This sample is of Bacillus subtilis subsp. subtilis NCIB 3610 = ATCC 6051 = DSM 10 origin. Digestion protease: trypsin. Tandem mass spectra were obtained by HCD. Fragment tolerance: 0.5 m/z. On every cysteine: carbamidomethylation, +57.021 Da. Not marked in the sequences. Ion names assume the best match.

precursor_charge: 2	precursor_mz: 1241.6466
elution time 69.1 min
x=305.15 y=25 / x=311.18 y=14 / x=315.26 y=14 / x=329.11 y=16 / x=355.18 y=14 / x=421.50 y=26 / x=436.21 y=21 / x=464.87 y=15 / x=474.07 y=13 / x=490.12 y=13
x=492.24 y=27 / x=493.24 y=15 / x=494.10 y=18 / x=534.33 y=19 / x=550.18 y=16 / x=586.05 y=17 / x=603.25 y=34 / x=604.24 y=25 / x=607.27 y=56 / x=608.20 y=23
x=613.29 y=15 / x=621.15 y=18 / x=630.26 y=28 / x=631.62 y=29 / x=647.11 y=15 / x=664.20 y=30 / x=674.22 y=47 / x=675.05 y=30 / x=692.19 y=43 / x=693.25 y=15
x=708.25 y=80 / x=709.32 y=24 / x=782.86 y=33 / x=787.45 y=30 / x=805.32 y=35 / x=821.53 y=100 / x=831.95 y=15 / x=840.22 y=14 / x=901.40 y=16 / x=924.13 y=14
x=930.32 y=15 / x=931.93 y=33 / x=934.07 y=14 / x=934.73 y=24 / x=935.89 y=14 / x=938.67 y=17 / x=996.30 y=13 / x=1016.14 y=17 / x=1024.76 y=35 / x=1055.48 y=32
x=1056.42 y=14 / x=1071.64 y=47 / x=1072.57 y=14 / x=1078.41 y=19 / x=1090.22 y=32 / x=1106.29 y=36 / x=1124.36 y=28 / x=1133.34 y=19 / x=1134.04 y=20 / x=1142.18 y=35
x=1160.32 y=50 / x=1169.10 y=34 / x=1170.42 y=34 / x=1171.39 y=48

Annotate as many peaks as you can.
mz,ion
305.15,y3+
311.18,b4-H2O+
329.11,b4+
436.21,y4+
474.07,b5-H2O+
492.24,b5+
550.18,y5+
603.25,b6-H2O+
607.27,y6+
608.20,y6+ isotope
621.15,b6+
664.20,a7+
674.22,b7-H2O+
692.19,b7+
693.25,b7+ isotope
708.25,y7+
709.32,y7+ isotope
782.86,y14++
787.45,b8-H2O+
805.32,b8+
821.53,y8+
931.93,y17++
1055.48,b10+
1056.42,b10+ isotope
1071.64,y10+
1072.57,y10+ isotope
1106.29,y20++
1170.42,b11+

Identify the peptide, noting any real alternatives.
{"SLAGYEAILHDIQHLLTGNMSAK": 0.99}